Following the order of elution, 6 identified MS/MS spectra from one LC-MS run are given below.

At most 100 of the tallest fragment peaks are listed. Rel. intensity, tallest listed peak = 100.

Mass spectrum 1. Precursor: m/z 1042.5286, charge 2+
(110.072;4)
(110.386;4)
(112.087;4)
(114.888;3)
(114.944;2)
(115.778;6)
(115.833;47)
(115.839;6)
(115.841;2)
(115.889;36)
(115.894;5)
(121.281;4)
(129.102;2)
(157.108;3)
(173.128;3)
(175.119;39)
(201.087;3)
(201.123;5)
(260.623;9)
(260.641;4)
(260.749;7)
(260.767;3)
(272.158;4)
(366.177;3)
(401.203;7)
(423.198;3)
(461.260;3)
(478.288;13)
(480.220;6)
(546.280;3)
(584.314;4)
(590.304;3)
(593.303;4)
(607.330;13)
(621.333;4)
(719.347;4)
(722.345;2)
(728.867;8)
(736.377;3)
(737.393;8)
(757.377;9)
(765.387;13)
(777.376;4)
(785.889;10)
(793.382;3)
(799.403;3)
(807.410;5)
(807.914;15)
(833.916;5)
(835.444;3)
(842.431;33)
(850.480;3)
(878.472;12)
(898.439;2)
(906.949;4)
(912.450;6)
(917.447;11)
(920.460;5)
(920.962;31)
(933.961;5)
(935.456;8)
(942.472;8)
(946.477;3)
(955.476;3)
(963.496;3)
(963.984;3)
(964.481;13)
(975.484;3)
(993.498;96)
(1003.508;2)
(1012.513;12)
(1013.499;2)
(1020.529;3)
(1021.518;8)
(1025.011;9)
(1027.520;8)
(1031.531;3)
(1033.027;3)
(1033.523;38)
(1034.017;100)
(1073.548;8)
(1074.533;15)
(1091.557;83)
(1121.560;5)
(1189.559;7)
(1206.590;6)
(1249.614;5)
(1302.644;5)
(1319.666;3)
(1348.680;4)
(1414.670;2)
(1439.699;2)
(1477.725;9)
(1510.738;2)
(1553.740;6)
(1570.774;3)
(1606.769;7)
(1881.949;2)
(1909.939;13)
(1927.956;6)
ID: SLAELGGHLDQQVEEFRR [0.99]
Mods: none
Cleavages seen: 15 of 17
Marked peaks: imm(H) = 110.072; imm(R-NH3) = 112.087; y1-H2O = 157.108; a2 = 173.128; y1 = 175.119; int. AE = 201.087; b2 = 201.123; b3 = 272.158; int. HLD = 366.177; b4 = 401.203; int. GHLD = 423.198; y3-NH3 = 461.260; y3 = 478.288; y4-NH3 = 590.304; y4 = 607.330; y5-NH3 = 719.347; y11 2+ = 728.867; y5 = 736.377; a8 = 737.393; y12 2+ = 757.377; b8 = 765.387; y13-NH3 2+ = 777.376; y13 2+ = 785.889; y14-NH3 2+ = 833.916; y6 = 835.444; y14 2+ = 842.431; a9 = 850.480; b9 = 878.472; y15-NH3 2+ = 898.439; y15 2+ = 906.949; y16-NH3 2+ = 933.961; y16 2+ = 942.472; y7-NH3 = 946.477; b17 2+ = 955.476; y7 = 963.496; b10-H2O = 975.484; b10 = 993.498; p-H2O 2+ = 1033.523; p-NH3 2+ = 1034.017; y8-H2O = 1073.548; y8-NH3 = 1074.533; y8 = 1091.557; b11 = 1121.560; y9-NH3 = 1189.559; y9 = 1206.590; b12 = 1249.614; y10-NH3 = 1302.644; y10 = 1319.666; b13 = 1348.680; y11-NH3 = 1439.699; b14 = 1477.725; y13-NH3 = 1553.740; y13 = 1570.774; b15 = 1606.769; a17 = 1881.949; b17 = 1909.939

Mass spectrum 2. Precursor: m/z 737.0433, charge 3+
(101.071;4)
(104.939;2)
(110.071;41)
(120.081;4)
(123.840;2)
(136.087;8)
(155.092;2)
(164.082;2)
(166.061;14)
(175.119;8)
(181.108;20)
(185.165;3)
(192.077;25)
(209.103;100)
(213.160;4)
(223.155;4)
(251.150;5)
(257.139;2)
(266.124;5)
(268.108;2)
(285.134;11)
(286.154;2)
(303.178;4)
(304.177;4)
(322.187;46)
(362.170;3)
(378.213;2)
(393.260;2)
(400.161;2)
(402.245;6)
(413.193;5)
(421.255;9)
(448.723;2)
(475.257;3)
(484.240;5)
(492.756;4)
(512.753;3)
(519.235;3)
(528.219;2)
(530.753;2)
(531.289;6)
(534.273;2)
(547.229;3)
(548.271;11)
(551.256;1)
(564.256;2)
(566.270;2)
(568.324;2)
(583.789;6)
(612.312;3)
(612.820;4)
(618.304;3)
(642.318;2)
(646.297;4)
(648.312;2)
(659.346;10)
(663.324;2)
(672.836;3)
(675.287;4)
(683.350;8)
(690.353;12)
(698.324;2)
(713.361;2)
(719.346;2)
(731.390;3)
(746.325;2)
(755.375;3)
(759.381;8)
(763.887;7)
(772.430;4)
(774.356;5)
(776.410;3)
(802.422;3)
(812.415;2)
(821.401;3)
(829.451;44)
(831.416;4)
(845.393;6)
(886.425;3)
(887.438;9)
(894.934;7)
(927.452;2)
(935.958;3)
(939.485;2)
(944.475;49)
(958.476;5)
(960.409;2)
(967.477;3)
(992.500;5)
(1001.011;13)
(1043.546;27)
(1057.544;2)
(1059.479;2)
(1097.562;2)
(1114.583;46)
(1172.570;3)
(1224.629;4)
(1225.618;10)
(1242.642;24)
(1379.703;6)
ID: AHLVFDFHQAVDGLQEVQR [0.99]
Mods: none
Cleavages seen: 18 of 18
Marked peaks: imm(Q) = 101.071; imm(H) = 110.071; imm(F) = 120.081; y1 = 175.119; a2 = 181.108; int. LV-CO = 185.165; b2 = 209.103; int. LV = 213.160; int. HL-CO = 223.155; int. HL = 251.150; y4-H2O 2+ = 257.139; int. HQ = 266.124; int. FH = 285.134; y2-NH3 = 286.154; y2 = 303.178; b3-H2O = 304.177; b3 = 322.187; int. VFD = 362.170; a4 = 393.260; int. DFH = 400.161; y3 = 402.245; int. FHQ = 413.193; b4 = 421.255; int. LVFD = 475.257; b8 2+ = 484.240; int. DFHQ = 528.219; y4 = 531.289; int. FDFH = 547.229; b9 2+ = 548.271; b5 = 568.324; b10 2+ = 583.789; y11-H2O 2+ = 612.820; y5-NH3 = 642.318; y5 = 659.346; b6 = 683.350; y12 2+ = 690.353; y18 3+ = 713.361; b13 2+ = 719.346; y13-NH3 2+ = 755.375; y13 2+ = 763.887; y6 = 772.430; b7-H2O = 812.415; y14 2+ = 821.401; y7 = 829.451; y15-NH3 2+ = 886.425; y15 2+ = 894.934; y8-NH3 = 927.452; y16-NH3 2+ = 935.958; a8 = 939.485; y8 = 944.475; b8 = 967.477; y17-NH3 2+ = 992.500; y17 2+ = 1001.011; y9 = 1043.546; y10-NH3 = 1097.562; y10 = 1114.583; y11-H2O = 1224.629; y11-NH3 = 1225.618; y11 = 1242.642; y12 = 1379.703

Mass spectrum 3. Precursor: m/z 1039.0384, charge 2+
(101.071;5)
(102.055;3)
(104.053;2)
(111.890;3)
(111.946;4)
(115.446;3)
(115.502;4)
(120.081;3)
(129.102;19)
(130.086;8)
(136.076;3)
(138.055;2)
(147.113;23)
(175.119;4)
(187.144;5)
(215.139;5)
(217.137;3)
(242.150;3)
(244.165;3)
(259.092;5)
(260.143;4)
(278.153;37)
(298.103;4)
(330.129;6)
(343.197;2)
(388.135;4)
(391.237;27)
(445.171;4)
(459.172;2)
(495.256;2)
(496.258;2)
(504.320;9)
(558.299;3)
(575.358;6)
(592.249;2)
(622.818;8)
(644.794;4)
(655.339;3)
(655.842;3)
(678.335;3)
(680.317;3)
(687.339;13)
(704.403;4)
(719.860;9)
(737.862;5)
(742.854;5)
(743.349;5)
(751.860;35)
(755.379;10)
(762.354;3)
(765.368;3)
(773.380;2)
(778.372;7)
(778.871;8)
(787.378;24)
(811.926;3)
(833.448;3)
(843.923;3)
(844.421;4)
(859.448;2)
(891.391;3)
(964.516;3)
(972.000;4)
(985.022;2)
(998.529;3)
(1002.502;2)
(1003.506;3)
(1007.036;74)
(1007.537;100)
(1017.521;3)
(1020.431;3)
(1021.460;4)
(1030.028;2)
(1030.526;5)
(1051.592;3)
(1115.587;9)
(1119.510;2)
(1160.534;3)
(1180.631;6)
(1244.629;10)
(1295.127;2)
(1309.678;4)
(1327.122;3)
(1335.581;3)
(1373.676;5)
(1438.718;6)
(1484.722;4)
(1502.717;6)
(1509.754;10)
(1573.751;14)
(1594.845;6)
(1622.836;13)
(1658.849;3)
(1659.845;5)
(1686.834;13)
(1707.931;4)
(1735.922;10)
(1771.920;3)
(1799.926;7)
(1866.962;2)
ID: TLQM[+15.9949]LRENLEEEAIIMK [0.99]
Mods: oxidation on M4
Cleavages seen: 11 of 16
Marked peaks: imm(Q) = 101.071; imm(E) = 102.055; imm(M) = 104.053; y1-H2O = 129.102; y1-NH3 = 130.086; y1 = 147.113; a2 = 187.144; b2 = 215.139; int. LQ = 242.150; int. EE = 259.092; y2-H2O = 260.143; y2 = 278.153; int. EEA = 330.129; b3 = 343.197; int. EEE = 388.135; y3 = 391.237; int. EEEA = 459.172; y4 = 504.320; b9 2+ = 558.299; y5 = 575.358; b10 2+ = 622.818; b11-H2O 2+ = 678.335; b11 2+ = 687.339; y6 = 704.403; b12-H2O 2+ = 742.854; b12-NH3 2+ = 743.349; b12 2+ = 751.860; b13-H2O 2+ = 778.372; b13-NH3 2+ = 778.871; b13 2+ = 787.378; y7 = 833.448; b14 2+ = 843.923; b14 2+ isotope = 844.421; b8 = 1002.502; b8 isotope = 1003.506; p-CH4SO 2+ = 1007.036; p-CH4SO 2+ isotope = 1007.537; p-H2O 2+ = 1030.028; p-NH3 2+ = 1030.526; b9-CH4SO = 1051.592; b9 = 1115.587; b10-CH4SO = 1180.631; b10 = 1244.629; b11-CH4SO = 1309.678; b11 = 1373.676; b12-CH4SO = 1438.718; b12 = 1502.717; b13-CH4SO = 1509.754; b13 = 1573.751; b14-CH4SO = 1622.836; a14 = 1658.849; a14 isotope = 1659.845; b14 = 1686.834; b15-CH4SO = 1735.922; a15 = 1771.920; b15 = 1799.926; b16-CH4SO = 1866.962

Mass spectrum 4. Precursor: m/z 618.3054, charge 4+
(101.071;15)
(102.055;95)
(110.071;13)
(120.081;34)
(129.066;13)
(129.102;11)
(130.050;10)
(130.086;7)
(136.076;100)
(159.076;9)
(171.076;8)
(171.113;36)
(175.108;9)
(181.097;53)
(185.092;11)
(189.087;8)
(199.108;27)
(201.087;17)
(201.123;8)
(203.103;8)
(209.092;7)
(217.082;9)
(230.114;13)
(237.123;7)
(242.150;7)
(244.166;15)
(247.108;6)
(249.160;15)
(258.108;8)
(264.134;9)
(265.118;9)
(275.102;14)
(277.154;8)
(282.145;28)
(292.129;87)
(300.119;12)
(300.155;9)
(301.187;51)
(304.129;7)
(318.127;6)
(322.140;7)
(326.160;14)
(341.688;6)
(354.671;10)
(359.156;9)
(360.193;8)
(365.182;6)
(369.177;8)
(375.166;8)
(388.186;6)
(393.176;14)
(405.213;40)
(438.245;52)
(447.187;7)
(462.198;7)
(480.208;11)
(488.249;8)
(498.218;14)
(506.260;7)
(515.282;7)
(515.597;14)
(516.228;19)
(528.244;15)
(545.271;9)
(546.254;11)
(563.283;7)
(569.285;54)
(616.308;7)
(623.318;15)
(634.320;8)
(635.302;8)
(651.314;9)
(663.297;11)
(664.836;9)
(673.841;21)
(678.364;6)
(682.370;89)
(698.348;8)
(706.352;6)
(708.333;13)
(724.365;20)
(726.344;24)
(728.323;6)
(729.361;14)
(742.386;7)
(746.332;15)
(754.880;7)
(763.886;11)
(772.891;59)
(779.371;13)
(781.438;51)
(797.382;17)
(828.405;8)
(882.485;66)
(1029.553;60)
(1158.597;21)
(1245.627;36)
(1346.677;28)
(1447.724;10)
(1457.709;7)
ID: YQLYTGAEPTTSEFTVLMHGPK [0.99]
Mods: none
Cleavages seen: 17 of 21
Marked peaks: imm(Q) = 101.071; imm(E) = 102.055; imm(H) = 110.071; imm(F) = 120.081; int. GA = 129.066; y1-H2O = 129.102; y1-NH3 = 130.086; imm(Y) = 136.076; int. TG = 159.076; int. TS-H2O = 171.076; int. PT-CO = 171.113; int. TT-CO = 175.108; int. PT-H2O = 181.097; int. TT-H2O = 185.092; int. TS = 189.087; int. PT = 199.108; int. AE = 201.087; int. TV = 201.123; int. TT = 203.103; int. SE = 217.082; int. TGA = 230.114; int. YT-CO = 237.123; int. QL = 242.150; y2 = 244.166; int. YT-H2O = 247.108; int. LY-CO = 249.160; int. GAE = 258.108; a2 = 264.134; int. YT = 265.118; b2-NH3 = 275.102; int. LY = 277.154; int. PTT-H2O = 282.145; b2 = 292.129; int. TSE-H2O = 300.119; int. PTT = 300.155; y3 = 301.187; int. YTG-H2O = 304.129; int. TSE = 318.127; int. YTG = 322.140; y6 2+ = 341.688; int. TGAE = 359.156; b3-NH3 = 388.186; int. YTGA = 393.176; b3 = 405.213; y4 = 438.245; int. QLYT = 506.260; y9 2+ = 515.282; y14 3+ = 515.597; int. PTTSE = 516.228; y5 = 569.285; y11 2+ = 623.318; b5-H2O = 651.314; int. PTTSEF = 663.297; y12-H2O 2+ = 664.836; y12 2+ = 673.841; y6 = 682.370; a6 = 698.348; b6-H2O = 708.333; y13 2+ = 724.365; b6 = 726.344; y14-H2O 2+ = 763.886; y14 2+ = 772.891; b7-H2O = 779.371; y7 = 781.438; b7 = 797.382; y15-H2O 2+ = 828.405; y8 = 882.485; y9 = 1029.553; y10 = 1158.597; y11 = 1245.627; y12 = 1346.677; y13 = 1447.724

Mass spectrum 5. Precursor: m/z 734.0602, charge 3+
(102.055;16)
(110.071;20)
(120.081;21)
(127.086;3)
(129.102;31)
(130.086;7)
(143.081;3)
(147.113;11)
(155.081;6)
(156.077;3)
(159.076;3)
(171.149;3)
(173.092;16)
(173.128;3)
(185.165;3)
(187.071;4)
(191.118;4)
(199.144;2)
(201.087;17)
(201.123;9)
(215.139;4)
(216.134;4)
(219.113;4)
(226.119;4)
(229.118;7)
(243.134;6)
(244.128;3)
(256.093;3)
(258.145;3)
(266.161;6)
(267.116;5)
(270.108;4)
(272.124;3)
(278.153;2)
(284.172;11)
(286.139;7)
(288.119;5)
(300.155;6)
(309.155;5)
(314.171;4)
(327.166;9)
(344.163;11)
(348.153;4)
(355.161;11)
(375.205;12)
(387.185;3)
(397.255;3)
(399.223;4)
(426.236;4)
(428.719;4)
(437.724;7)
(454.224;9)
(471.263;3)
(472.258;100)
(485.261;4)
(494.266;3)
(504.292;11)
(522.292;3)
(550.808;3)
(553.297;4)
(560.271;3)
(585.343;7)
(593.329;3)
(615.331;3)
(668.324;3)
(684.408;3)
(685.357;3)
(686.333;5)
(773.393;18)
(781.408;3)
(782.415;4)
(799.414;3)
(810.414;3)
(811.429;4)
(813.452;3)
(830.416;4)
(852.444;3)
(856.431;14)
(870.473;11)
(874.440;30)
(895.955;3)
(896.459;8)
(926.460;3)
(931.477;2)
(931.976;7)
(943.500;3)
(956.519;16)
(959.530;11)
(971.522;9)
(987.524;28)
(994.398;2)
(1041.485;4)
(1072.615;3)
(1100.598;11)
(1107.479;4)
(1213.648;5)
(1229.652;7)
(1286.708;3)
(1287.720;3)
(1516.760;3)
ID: SRIFPGDTILETGEVIPPMK [0.99]
Mods: none
Cleavages seen: 14 of 19
Marked peaks: imm(E) = 102.055; imm(F) = 120.081; int. PG-CO = 127.086; y1-H2O = 129.102; y1-NH3 = 130.086; y1 = 147.113; int. PG = 155.081; int. TG = 159.076; int. GE = 187.071; int. EV-CO = 201.123; int. TI = 215.139; int. EV = 229.118; int. LE = 243.134; int. PGD = 270.108; y2 = 278.153; int. GEV = 286.139; int. ETG = 288.119; y3 = 375.205; int. GDTI = 387.185; int. GEVI = 399.223; b8-H2O 2+ = 428.719; b8 2+ = 437.724; y4 = 472.258; b9-H2O 2+ = 485.261; b9 2+ = 494.266; b4 = 504.292; b10 2+ = 550.808; y5 = 585.343; b11 2+ = 615.331; y6 = 684.408; b13-H2O 2+ = 685.357; b7 = 773.393; b15-H2O 2+ = 799.414; y7 = 813.452; b8-H2O = 856.431; y8 = 870.473; b8 = 874.440; a9 = 959.530; y9 = 971.522; b9 = 987.524; y11 = 1213.648; b11 = 1229.652; b14 = 1516.760

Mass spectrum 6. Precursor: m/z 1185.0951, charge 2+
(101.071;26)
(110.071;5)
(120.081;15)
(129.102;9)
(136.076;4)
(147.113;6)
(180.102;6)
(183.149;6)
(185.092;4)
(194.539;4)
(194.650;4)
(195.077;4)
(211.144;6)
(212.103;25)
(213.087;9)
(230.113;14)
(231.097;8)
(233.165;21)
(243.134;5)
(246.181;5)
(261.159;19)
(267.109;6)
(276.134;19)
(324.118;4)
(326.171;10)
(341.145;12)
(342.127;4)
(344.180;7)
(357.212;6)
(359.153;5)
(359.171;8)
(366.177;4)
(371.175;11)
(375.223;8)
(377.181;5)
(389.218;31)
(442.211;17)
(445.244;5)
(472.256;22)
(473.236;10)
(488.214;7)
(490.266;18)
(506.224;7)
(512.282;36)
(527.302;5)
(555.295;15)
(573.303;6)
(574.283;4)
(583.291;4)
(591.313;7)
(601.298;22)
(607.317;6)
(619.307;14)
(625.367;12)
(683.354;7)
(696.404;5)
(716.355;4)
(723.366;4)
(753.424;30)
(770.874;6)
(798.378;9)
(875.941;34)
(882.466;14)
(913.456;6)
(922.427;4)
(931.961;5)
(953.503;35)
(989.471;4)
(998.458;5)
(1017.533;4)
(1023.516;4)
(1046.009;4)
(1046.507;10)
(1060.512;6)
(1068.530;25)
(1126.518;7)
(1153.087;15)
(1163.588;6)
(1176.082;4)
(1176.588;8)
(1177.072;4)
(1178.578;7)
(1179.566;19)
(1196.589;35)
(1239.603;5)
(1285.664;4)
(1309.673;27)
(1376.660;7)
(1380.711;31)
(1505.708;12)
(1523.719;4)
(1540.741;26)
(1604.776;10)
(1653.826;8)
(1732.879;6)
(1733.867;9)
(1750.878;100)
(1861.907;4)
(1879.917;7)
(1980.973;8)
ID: LFQTEPLC[+57.0215]AIQDAEGAIHEVK [0.99]
Mods: carbamidomethylation on C8
Cleavages seen: 19 of 20
Marked peaks: imm(Q) = 101.071; imm(H) = 110.071; imm(F) = 120.081; y1-H2O = 129.102; y1 = 147.113; int. PL-CO = 183.149; int. PL = 211.144; int. QT-H2O = 212.103; int. TE-H2O = 213.087; int. QT = 230.113; int. TE = 231.097; a2 = 233.165; y2 = 246.181; b2 = 261.159; int. HE = 267.109; int. FQ = 276.134; int. QTE-H2O = 341.145; y3-H2O = 357.212; int. QTE = 359.153; int. FQT-H2O = 359.171; int. HEV = 366.177; int. PLC[+57.0215] = 371.175; y3 = 375.223; int. FQT = 377.181; b3 = 389.218; int. PLC[+57.0215]A = 442.211; b4-H2O = 472.256; b4-NH3 = 473.236; b4 = 490.266; int. FQTE = 506.224; y4 = 512.282; int. PLC[+57.0215]AI = 555.295; a5 = 591.313; b5-H2O = 601.298; b5 = 619.307; y5 = 625.367; int. PLC[+57.0215]AIQ = 683.354; y6 = 696.404; b6 = 716.355; y7 = 753.424; y14 2+ = 770.874; y16 2+ = 875.941; y8 = 882.466; y9 = 953.503; b8 = 989.471; y19-H2O 2+ = 1046.009; y19-NH3 2+ = 1046.507; b9 = 1060.512; y10 = 1068.530; p-H2O 2+ = 1176.082; p-NH3 2+ = 1176.588; y11-H2O = 1178.578; y11-NH3 = 1179.566; y11 = 1196.589; y12 = 1309.673; y13 = 1380.711; y14-NH3 = 1523.719; y14 = 1540.741; y15 = 1653.826; y16-H2O = 1732.879; y16-H2O isotope = 1733.867; y16 = 1750.878; y17-H2O = 1861.907; y17 = 1879.917; y18 = 1980.973

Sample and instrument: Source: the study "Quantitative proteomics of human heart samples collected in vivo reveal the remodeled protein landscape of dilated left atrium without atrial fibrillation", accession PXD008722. The sample derives from Homo sapiens. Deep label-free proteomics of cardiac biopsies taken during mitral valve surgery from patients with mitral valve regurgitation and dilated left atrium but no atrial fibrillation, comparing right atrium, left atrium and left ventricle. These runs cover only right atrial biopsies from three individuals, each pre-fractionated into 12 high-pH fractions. Experimental condition: material: right atrium biopsy; clinical group: mitral valve regurgitation; fraction: 3. Digestion of the proteins employed trypsin. Acquisition: HCD on Q Exactive.